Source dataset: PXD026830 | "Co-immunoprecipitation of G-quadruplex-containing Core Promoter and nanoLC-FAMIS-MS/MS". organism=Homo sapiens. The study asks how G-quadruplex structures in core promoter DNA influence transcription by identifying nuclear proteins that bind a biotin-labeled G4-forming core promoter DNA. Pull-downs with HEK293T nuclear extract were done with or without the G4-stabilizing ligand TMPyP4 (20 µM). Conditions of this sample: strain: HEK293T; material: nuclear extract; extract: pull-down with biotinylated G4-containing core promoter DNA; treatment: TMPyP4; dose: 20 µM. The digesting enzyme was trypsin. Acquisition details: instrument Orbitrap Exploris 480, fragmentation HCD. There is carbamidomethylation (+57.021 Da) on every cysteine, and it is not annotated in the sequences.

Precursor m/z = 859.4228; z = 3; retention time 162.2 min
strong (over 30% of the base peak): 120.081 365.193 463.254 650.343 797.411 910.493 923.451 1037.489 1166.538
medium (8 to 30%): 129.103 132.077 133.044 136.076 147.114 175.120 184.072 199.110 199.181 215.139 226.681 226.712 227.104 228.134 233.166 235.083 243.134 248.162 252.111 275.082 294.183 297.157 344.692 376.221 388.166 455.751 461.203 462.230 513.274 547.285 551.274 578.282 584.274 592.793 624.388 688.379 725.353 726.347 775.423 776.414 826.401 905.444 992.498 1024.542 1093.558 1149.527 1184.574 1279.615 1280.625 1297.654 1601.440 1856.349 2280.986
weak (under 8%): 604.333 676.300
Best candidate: NHIWVFINCLIENPTFDSQTK (99%)
Modified residues: only the fixed ones
Error: -2.5 ppm
Share of listed intensity explained: 74%
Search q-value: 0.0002
Source protein: DNA topoisomerase 2-beta (TOP2B, Q02880)
Protein positions: 379-399
Organism: Homo sapiens
Measured neutral mass: 2575.247 Da
Stretches of unproven order: N1-H2
Assigned peaks:
| m/z | ion |
|---|---|
| 120.081 | imm. F |
| 129.103 | y1-H2O |
| 133.044 | imm. C(cam) |
| 147.114 | y1 |
| 199.110 | internal PT |
| 215.139 | internal IE-CO |
| 228.134 | internal IN |
| 235.083 | b2-NH3 |
| 243.134 | internal IE |
| 248.162 | y2 |
| 252.111 | b2 |
| 275.082 | internal NC |
| 365.193 | b3 |
| 376.221 | y3 |
| 388.166 | internal INC |
| 455.751 | b7(2+) |
| 461.203 | internal PTFD |
| 462.230 | y8(2+) |
| 463.254 | y4 |
| 551.274 | b4 |
| 578.282 | y5 |
| 584.274 | b9-NH3(2+) |
| 592.793 | b9(2+) |
| 650.343 | b5 |
| 676.300 | internal PTFDSQ |
| 725.353 | y6 |
| 797.411 | b6 |
| 826.401 | y7 |
| 905.444 | y8-H2O |
| 910.493 | b7 |
| 923.451 | y8 |
| 1024.542 | b8 |
| 1037.489 | y9 |
| 1149.527 | y10-NH3 |
| 1166.538 | y10 |
| 1184.574 | b9 |
| 1279.615 | y11 |
| 1280.625 | b10-NH3 |
| 1297.654 | b10 |